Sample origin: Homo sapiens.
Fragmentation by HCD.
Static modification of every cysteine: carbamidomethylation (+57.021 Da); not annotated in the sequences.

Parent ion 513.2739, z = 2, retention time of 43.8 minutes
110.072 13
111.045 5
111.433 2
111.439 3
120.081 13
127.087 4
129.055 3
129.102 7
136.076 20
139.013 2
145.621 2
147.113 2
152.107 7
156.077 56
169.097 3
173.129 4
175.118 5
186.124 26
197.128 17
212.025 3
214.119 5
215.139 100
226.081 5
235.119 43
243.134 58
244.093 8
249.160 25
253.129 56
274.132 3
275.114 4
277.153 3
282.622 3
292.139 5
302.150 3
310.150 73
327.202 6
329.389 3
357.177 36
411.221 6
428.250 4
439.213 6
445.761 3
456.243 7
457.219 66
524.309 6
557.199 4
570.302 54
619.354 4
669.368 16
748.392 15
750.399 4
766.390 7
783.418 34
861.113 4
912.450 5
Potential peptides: {"LENVLFGPH": "99%"}
Elemental formula: C48H72N12O13
Calculated monoisotopic mass: 1024.5342 Da
Error: -0.9 ppm
Bond coverage: 8 of 8
Organism: Homo sapiens
Neutral mass: 1024.533 Da
Residues whose order the peaks leave open: none
Explained peaks: immonium H at 110.072 | immonium F at 120.081 | y1 at 156.077 | internal-NV-28 at 186.124 | internal-NV at 214.119 | a2 at 215.139 | internal-EN-18 at 226.081 | y2-18 at 235.119 | b2 at 243.134 | internal-EN at 244.093 | y2 at 253.129 | y3-18 at 292.139 | internal-FGP at 302.150 | y3 at 310.150 | internal-NVL at 327.202 | b3 at 357.177 | a4 at 428.250 | b4-17 at 439.213 | b4 at 456.243 | y4 at 457.219 | y5 at 570.302 | y6 at 669.368 | y7-17 at 766.390 | y7 at 783.418 | y8 at 912.450